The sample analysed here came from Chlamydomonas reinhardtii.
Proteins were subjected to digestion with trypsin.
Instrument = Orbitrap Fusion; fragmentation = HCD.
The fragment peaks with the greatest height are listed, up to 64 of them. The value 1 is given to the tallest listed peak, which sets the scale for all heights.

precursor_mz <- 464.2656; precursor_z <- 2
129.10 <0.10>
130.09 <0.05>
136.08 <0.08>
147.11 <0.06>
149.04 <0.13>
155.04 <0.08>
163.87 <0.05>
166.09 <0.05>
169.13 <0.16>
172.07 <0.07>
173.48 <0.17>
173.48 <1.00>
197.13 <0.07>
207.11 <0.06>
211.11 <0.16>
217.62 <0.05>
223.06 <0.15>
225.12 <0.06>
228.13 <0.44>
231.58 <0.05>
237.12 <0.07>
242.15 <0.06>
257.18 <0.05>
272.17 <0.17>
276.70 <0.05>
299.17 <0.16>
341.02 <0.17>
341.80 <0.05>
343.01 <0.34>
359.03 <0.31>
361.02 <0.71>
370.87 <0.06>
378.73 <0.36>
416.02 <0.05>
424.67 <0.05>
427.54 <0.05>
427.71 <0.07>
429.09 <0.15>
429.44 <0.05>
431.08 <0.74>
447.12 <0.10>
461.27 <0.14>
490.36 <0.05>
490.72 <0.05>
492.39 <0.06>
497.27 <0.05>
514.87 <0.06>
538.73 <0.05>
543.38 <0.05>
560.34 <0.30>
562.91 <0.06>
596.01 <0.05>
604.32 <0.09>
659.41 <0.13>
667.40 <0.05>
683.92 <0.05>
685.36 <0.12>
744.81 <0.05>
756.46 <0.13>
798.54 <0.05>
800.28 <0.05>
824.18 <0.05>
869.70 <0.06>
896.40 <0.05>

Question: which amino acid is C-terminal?
Lysine (K).

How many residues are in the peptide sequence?
9 residues in total.

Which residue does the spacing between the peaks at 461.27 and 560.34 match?
The spacing of 99.07 matches valine (V), whose residue mass is 99.07.

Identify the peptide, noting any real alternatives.
GNPVVSNIK (confident)

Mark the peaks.
378.73 y7^2 | 560.34 y5 | 461.27 y4 | 659.41 y6 | 756.46 y7 | 129.10 y1-18 | 155.04 b2-17 | 172.07 b2 | 147.11 y1 | 130.09 y1-17